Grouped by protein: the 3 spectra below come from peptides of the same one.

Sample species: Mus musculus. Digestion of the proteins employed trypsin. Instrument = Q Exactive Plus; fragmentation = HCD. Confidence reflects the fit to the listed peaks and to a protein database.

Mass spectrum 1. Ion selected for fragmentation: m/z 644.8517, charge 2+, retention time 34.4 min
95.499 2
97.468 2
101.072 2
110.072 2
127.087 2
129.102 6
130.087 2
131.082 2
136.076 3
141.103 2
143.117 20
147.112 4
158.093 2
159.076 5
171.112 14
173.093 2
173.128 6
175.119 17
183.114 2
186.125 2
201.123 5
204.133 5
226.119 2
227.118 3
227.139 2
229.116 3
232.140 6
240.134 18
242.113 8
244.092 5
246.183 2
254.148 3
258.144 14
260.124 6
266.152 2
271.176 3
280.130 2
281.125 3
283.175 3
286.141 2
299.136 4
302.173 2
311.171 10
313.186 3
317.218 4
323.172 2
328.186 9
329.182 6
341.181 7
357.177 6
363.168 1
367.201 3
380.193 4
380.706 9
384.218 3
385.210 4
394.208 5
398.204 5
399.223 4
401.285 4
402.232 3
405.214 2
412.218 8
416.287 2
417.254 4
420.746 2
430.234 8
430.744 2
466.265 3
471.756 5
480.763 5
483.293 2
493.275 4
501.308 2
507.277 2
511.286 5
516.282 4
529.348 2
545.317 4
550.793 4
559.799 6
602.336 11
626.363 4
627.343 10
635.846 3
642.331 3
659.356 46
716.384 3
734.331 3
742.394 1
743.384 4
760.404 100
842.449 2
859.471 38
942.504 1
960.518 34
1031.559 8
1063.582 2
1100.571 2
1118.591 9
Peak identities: 101.072 -> Imm-Q, 131.082 -> internal SA-CO, 143.117 -> a2+, 158.093 -> y1-NH3+, 159.076 -> internal SA, 171.112 -> b2+, 173.093 -> internal AT, 173.128 -> internal LS-CO, 175.119 -> y1+, 183.114 -> internal LS-H2O, 201.123 -> internal LS, 232.140 -> y2+, 240.134 -> b3-H2O+, 242.113 -> internal SAT-H2O, 258.144 -> b3+, 260.124 -> internal SAT, 302.173 -> internal TVT, 311.171 -> b4-H2O+, 329.182 -> b4+, 380.706 -> y7++, 402.232 -> a5+, 412.218 -> b5-H2O+, 417.254 -> y3+, 430.234 -> b5+, 471.756 -> y9-H2O++, 480.763 -> y9++, 507.277 -> y10-H2O++, 511.286 -> b6-H2O+, 516.282 -> y10++, 545.317 -> y4+, 550.793 -> y11-H2O++, 559.799 -> y11++, 602.336 -> y5+, 635.846 -> p-H2O++, 642.331 -> y6-NH3+, 659.356 -> y6+, 742.394 -> y7-H2O+, 743.384 -> y7-NH3+, 760.404 -> y7+, 842.449 -> y8-NH3+, 859.471 -> y8+, 942.504 -> y9-H2O+, 960.518 -> y9+, 1031.559 -> y10+, 1100.571 -> y11-H2O+, 1118.591 -> y11+
Candidate peptides:
#1 GLSATVTGGQK[Carbamidomethyl]GR - 90%

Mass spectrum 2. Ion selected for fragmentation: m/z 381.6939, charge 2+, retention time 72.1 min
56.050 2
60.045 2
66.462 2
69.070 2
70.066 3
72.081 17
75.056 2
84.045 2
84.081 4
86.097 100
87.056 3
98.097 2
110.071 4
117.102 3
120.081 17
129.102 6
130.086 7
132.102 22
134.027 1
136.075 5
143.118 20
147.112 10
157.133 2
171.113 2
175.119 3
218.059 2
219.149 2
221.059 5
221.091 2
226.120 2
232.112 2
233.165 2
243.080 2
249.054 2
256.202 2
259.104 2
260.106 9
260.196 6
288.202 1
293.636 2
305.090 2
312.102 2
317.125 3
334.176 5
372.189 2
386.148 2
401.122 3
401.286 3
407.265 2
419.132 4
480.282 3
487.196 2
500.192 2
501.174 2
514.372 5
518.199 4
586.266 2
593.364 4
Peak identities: 60.045 -> Imm-S, 72.081 -> Imm-V, 86.097 -> Imm-L/I, 87.056 -> Imm-N, 132.102 -> y1+, 218.059 -> internal C[Carbamidomethyl]G, 232.112 -> a2+, 259.104 -> internal GSN, 260.106 -> b2+, 305.090 -> internal C[Carbamidomethyl]GS, 317.125 -> b3+, 372.189 -> internal GSNL, 386.148 -> b4-H2O+, 419.132 -> internal C[Carbamidomethyl]GSN, 500.192 -> b5-H2O+, 501.174 -> b5-NH3+, 518.199 -> b5+
Candidate peptides:
#1 VC[Carbamidomethyl]GSNLL - 85%

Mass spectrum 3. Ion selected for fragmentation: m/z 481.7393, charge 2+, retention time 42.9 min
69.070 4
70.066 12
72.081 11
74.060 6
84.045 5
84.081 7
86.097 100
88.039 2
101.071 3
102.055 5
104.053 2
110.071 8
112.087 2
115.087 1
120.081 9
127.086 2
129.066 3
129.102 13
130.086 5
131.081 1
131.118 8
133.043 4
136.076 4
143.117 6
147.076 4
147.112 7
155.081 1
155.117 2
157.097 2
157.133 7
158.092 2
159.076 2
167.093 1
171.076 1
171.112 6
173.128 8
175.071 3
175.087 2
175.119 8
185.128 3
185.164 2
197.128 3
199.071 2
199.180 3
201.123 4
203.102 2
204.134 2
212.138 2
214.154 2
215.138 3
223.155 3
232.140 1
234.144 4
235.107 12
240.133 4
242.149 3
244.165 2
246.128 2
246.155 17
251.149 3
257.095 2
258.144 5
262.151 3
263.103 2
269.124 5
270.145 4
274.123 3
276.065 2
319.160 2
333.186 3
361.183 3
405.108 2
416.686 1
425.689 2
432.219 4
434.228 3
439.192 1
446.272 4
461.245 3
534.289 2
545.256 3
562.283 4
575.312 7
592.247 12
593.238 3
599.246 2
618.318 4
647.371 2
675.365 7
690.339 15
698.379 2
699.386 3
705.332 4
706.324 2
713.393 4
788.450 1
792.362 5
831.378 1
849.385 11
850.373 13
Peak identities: 86.097 -> Imm-L/I, 88.039 -> Imm-D, 112.087 -> Imm-R-NH3, 133.043 -> Imm-C(cam), 143.117 -> a2+, 158.092 -> y1-NH3+, 171.112 -> b2+, 175.119 -> y1+, 240.133 -> b3-H2O+, 246.155 -> y2+, 258.144 -> b3+, 361.183 -> y3+, 416.686 -> y8-NH3++, 432.219 -> y4+, 592.247 -> y5+, 705.332 -> y6+, 792.362 -> y7+, 831.378 -> y8-H2O+, 849.385 -> y8+
Candidate peptides:
#1 IGSLC[Carbamidomethyl]ADAR - 99%

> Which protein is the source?
Myelin proteolipid protein (Plp1, P60202).

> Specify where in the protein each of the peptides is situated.
GLSATVTGGQKGR (112-124), IGSLCADAR (197-205), VCGSNLL (219-225).

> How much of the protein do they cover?
Coverage = 29/277 residues = 10%.